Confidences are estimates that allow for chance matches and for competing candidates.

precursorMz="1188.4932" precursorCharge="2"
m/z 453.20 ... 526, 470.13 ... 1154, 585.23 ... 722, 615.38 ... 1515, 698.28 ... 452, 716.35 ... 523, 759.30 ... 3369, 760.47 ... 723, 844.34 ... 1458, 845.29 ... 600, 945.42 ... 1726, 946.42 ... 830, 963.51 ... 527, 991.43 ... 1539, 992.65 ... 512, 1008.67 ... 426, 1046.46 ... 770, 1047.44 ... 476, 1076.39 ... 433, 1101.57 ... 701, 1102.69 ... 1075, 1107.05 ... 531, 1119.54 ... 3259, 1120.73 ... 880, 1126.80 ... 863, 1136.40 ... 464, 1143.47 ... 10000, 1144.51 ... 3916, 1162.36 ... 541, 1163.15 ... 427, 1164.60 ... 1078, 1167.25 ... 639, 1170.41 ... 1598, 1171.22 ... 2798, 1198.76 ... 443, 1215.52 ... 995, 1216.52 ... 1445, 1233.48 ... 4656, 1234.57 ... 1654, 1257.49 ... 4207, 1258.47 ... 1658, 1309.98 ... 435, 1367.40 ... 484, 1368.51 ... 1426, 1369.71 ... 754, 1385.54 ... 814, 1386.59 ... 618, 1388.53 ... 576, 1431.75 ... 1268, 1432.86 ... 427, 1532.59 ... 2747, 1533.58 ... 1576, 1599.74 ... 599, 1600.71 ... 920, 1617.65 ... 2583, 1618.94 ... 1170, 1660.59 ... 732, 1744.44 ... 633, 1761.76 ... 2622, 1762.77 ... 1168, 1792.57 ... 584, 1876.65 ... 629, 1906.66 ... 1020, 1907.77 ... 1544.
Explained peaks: 453.20 is y3-NH3, 470.13 is y3, 585.23 is y4, 615.38 is b5, 698.28 is b6-H2O, 716.35 is b6, 759.30 is y5, 760.47 is y5 isotope, 844.34 is b7, 845.29 is b7 isotope, 945.42 is y6, 946.42 is y6 isotope, 963.51 is a8, 991.43 is b8, 1046.46 is y7, 1047.44 is y7 isotope, 1076.39 is y16++, 1101.57 is b9-H2O, 1119.54 is b9, 1120.73 is b9 isotope, 1143.47 is y8, 1144.51 is y8 isotope, 1215.52 is b10-H2O, 1216.52 is b10-NH3, 1233.48 is b10, 1234.57 is b10 isotope, 1257.49 is y9, 1258.47 is y9 isotope, 1368.51 is y10-NH3, 1385.54 is y10, 1386.59 is y10 isotope, 1431.75 is b12, 1432.86 is b12 isotope, 1532.59 is y11, 1533.58 is y11 isotope, 1599.74 is b13-H2O, 1600.71 is b13-NH3, 1617.65 is b13, 1660.59 is y12, 1761.76 is y13, 1762.77 is y13 isotope, 1876.65 is y14, 1906.66 is b15
Best match: HSFQDTQFQNPTWC[+71.0371]DYC[+57.0215]K
Estimated probability: 90%
Precursor mass error: -0.7 ppm
Share of listed intensity explained: 80%
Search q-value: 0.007
Species: Mus musculus
Order not shown by the fragments: H1-S2, F3-Q4, Y16-K18

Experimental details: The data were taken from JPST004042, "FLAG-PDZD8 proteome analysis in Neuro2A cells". The specimen is from Mus musculus. Conditions of this sample: strain: Neuro2A; material: cells; extract: anti-FLAG immunoprecipitate, SDS-PAGE separated. Digestion enzyme: trypsin. Instrument = LTQ Orbitrap. Fragment tolerance: 0.5 m/z.